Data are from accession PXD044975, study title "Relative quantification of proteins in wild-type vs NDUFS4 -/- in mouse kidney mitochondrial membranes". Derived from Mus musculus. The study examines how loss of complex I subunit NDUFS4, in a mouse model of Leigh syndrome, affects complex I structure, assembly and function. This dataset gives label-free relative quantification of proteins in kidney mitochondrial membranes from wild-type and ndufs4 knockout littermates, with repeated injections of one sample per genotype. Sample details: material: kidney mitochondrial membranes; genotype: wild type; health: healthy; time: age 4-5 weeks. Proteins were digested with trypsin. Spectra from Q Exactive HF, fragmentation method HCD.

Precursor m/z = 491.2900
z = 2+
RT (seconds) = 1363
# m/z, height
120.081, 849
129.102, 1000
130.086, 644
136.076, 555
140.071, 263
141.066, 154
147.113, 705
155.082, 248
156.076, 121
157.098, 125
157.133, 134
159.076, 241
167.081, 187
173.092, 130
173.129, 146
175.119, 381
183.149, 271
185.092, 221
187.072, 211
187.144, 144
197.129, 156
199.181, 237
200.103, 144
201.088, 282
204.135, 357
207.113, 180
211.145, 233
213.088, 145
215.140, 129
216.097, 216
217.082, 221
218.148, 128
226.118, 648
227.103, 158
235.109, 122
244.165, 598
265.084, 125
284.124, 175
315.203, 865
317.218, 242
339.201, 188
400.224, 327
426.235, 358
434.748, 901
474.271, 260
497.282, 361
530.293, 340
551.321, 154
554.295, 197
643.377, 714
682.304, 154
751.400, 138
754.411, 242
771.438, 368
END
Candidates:
1) LPQISQPAK - 99%
Modifications: none
Molecular formula: C44H76N12O13
Calculated monoisotopic mass: 980.5655 Da
Share of listed intensity explained: 43%
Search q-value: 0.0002
Protein match: Protein NDRG1 (Ndrg1, Q62433)
Organism: Mus musculus
Neutral mass: 980.565 Da
Cleavage: one end was not made by the enzyme
Order not shown by the fragments: S5-Q6
Assigned peaks: 147.113 y1+; 218.148 y2+; 315.203 y3+; 530.293 y5+; 643.377 y6+; 771.438 y7+; 434.748 y8++; 211.145 b2+; 339.201 b3+; 129.102 y1-H2O+; 130.086 y1-NH3+; 426.235 y4-NH3+; 754.411 y7-NH3+; 183.149 a2+; 554.295 int. PQISQ